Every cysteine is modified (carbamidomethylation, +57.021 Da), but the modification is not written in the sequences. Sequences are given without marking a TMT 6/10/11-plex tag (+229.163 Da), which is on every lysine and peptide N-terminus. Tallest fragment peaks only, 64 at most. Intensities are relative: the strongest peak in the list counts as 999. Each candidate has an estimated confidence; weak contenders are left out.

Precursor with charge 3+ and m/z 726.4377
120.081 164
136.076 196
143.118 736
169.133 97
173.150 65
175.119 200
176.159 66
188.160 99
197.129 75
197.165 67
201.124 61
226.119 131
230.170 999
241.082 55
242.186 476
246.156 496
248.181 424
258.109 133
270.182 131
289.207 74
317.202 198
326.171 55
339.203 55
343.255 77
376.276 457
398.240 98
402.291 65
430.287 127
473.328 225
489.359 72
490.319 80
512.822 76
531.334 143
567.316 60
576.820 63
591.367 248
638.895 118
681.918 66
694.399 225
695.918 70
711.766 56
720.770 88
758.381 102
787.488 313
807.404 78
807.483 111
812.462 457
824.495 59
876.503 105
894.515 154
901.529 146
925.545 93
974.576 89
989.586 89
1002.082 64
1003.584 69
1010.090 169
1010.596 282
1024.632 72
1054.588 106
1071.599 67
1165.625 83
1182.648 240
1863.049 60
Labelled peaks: 376.276 = y1 +K; 490.319 = y2 +N; 591.367 = y3 +T; 787.488 = y5 +PV; 901.529 = y6 +N; 317.202 = b1 +S; 430.287 = b2 +L; 531.334 = b3 +T; 694.399 = b4 +Y; 807.483 = b5 +L; 894.515 = b6 +S; 638.895 = b9++ +ILR; 695.918 = b10++ +N; 876.503 = b6-H2O; 989.586 = b7-H2O; 289.207 = a1; 402.291 = a2; 720.770 = parent-NH3+++; 136.076 = imm. Y; 230.170 = cleaved tag
Candidate: SLTYLSILRNPVTNK [99%]
Mods: only the fixed ones
Calculated mass: 2176.2985 Da
Mass error: -3.3 ppm
Protein: U2 small nuclear ribonucleoprotein A' (SNRPA1, P09661)
Protein positions: 114-128
Precursor neutral mass: 2176.291 Da
Order taken from the database: I7-R9, P11-V12

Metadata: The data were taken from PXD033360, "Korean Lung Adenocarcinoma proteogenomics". The sample analysed here came from Homo sapiens. Enzyme: trypsin. Measured on Q Exactive (HCD).